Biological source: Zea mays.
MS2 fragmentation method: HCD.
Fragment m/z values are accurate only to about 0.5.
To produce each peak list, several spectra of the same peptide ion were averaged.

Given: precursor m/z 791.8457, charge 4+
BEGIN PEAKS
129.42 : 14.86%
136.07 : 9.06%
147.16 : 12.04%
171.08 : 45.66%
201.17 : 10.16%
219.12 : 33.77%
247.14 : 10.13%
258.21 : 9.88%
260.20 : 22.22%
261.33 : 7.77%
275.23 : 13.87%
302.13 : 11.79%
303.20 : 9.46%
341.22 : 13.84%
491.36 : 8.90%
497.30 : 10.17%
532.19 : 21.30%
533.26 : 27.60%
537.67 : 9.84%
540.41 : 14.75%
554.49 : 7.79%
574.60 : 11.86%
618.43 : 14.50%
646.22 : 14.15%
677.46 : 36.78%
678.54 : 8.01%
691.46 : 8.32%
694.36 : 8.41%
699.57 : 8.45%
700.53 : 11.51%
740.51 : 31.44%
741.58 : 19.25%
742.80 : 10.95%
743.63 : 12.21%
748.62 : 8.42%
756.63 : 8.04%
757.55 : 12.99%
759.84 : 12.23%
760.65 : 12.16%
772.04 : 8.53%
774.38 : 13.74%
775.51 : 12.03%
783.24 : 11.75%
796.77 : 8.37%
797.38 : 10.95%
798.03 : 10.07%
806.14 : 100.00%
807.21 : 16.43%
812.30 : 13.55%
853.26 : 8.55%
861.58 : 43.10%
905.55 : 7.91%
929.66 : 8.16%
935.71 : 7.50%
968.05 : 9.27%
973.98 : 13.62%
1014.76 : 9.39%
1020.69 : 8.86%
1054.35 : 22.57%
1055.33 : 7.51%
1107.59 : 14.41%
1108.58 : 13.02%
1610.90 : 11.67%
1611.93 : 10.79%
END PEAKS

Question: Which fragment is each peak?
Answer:
  136.07 immonium Y
  147.16 y1
  219.12 a2
  247.14 b2
  258.21 y2-NH3
  275.23 y2
  537.67 y13+++
  540.41 y4
  554.49 y9++
  677.46 y5
  678.54 y5 M+1
  700.53 y11++
  757.55 y12++
  806.14 y13++
  905.55 y7
  935.71 y24+++
  1020.69 y8 or b18-H2O++
  1054.35 y18++
  1107.59 y9
  1610.90 y13
  1611.93 y13 M+1

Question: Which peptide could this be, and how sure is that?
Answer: DMNSNEEHTPTGIQPNEYSDVEHHQQK [almost certain]

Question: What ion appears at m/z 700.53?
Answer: The peak at m/z 700.53 is assigned to y11++, which represents the last 11 residues (EYSDVEHHQQK), charge 2+.

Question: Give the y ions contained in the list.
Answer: y1, y2, y4, y5, y7, y9, y11, y12, y13, y18 and y24.

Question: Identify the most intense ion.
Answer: m/z 806.14 is identified as y13++, representing the last 13 residues (PNEYSDVEHHQQK), charge 2+.

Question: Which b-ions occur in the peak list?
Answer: b2.